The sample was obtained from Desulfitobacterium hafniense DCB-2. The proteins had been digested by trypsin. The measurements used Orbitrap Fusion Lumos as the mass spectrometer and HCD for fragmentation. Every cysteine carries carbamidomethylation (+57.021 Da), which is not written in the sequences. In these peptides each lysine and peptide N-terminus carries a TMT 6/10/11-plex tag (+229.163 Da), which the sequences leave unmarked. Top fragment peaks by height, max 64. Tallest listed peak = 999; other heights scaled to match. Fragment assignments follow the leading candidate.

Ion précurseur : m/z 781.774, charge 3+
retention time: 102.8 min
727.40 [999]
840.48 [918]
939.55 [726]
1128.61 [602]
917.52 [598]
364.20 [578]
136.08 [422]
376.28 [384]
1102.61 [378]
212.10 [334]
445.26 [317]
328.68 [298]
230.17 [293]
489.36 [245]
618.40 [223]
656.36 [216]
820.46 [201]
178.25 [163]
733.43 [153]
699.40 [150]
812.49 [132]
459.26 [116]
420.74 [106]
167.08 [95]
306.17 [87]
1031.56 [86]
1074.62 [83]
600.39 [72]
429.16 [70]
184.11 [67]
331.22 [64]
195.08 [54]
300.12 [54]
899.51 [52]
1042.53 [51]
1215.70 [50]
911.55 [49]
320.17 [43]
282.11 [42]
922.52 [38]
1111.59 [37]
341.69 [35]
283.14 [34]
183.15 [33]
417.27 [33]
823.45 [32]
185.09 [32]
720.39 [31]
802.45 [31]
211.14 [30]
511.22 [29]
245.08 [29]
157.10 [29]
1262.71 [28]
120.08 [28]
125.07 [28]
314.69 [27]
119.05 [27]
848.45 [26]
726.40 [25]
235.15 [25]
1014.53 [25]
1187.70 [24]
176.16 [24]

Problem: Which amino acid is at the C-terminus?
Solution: K = lysine.

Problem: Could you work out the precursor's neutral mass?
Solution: In daltons, 2342.300, from (m/z − 1.00728) × 3.

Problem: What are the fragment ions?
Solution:
376.28 y1
489.36 y2
618.40 y3
733.43 y4
820.46 y5
917.52 y6
459.26 y6++
1031.56 y7
1128.61 y8
331.22 b1
445.26 b2
656.36 b4
727.40 b5
840.48 b6
939.55 b7
1102.61 b8
1215.70 b9
600.39 y3-H2O
802.45 y5-H2O
899.51 y6-H2O
1014.53 y7-NH3
1111.59 y8-NH3
823.45 b6-NH3
922.52 b7-NH3
417.27 a2
699.40 a5
812.49 a6
911.55 a7
1074.62 a8
1187.70 a9
157.10 int PS-CO
167.08 int PS-H2O
183.15 int IP-CO
184.11 int NP-CO
185.09 int PS
211.14 int IP
212.10 int NP
245.08 int DE
282.11 int PSD-H2O
283.14 int PNA
300.12 int PSD
429.16 int PSDE
511.22 int PNPSD
136.08 imm(Y)
230.17 intact tag

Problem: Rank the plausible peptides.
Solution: TNPNALVYIPNPSDELK
Confidence: 0.99

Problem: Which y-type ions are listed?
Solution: y1, y2, y3, y4, y5, y6, y7 and y8.

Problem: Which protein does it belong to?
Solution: DUF4116 domain-containing protein (Dhaf_2043, B8FRU2), residues 12 to 28.